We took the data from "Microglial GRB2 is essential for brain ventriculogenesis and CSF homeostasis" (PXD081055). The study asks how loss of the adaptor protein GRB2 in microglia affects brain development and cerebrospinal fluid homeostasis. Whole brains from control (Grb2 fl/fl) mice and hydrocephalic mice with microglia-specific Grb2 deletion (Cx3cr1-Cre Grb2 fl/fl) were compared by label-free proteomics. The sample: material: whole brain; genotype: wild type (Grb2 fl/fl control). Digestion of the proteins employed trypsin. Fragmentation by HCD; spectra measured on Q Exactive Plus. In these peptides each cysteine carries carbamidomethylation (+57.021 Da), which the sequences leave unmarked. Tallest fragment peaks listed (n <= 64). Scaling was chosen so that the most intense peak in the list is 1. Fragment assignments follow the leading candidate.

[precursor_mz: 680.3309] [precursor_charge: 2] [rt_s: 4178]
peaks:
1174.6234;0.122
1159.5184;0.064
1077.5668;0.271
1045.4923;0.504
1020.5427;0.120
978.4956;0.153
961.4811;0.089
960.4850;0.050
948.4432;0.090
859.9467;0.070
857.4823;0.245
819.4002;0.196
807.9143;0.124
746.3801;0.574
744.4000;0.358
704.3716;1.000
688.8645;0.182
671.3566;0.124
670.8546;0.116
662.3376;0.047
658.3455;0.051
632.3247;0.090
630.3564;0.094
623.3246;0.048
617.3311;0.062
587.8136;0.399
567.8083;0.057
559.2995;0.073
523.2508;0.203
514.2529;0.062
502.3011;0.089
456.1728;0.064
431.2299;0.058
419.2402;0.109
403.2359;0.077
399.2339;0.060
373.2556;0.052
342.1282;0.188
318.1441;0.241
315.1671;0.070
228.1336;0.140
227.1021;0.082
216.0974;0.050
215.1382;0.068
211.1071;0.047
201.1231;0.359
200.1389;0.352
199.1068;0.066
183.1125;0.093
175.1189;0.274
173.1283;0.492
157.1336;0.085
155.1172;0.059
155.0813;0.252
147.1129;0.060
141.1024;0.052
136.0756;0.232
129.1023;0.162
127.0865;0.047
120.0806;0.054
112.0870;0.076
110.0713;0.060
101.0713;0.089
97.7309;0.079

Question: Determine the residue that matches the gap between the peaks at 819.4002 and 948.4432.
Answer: The separation is 129.0430, consistent with glutamate (E) at residue mass 129.0426.

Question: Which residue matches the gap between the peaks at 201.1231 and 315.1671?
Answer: Delta = 114.0440; match: asparagine (N) (residue mass 114.0429).

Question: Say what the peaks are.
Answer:
175.1189 → y1 +R
419.2402 → y3 +PF
704.3716 → y6 +PST
819.4002 → y7 +D
948.4432 → y8 +E
1045.4923 → y9 +P
523.2508 → y9++
201.1231 → b2 +SL
315.1671 → b3 +N
183.1125 → b2-H2O
173.1283 → a2
342.1282 → internal PED
456.1728 → internal NPED
112.0870 → Imm-R-NH3
120.0806 → Imm-F

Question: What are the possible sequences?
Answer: SLNPEDPSTPFR (0.99)
Apparently also in the isolation window: LAPGYINQEVVR (2+), giving y3 373.2556, y4 502.3011, y5 630.3564, y6 744.4000, y7 857.4823, y8 1020.5427, y9 1077.5668, y10 1174.6234